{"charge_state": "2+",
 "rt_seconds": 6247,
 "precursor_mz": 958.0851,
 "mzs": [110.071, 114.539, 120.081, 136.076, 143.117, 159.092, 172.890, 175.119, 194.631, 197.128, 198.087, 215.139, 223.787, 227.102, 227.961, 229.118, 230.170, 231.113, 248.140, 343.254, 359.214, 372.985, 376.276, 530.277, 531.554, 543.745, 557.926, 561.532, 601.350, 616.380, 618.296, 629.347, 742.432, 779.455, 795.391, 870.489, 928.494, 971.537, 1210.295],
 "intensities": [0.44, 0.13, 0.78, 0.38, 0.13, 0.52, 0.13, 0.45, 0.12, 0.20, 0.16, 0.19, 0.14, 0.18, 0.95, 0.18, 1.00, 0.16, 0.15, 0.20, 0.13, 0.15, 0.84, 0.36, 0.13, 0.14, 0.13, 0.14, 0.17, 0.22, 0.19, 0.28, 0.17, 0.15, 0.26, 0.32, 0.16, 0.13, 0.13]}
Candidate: (tmt)-DNAVIQTLQTLLK(tmt)
Confidence in the match: 0.99
Formula: C80[13C]8H153N19[15N]2O25 | Monoisotopic mass: 1914.1556 Da | Intensity explained: 30% | Protein: Lysosomal-trafficking regulator (mv, Q9W060) | Protein positions: 1048-1060 | Order not shown by the fragments: D1-A3, L8-L12
Ion assignments:
ion	m/z
cleaved tag	230.17
y1+	376.28
b3+	530.28
a4+	601.35
b4+	629.35
b5+	742.43
b6+	870.49
b7+	971.54

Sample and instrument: This one is from Drosophila melanogaster. For digestion, trypsin was used. Tandem mass spectra were obtained on Orbitrap Fusion by means of HCD fragmentation.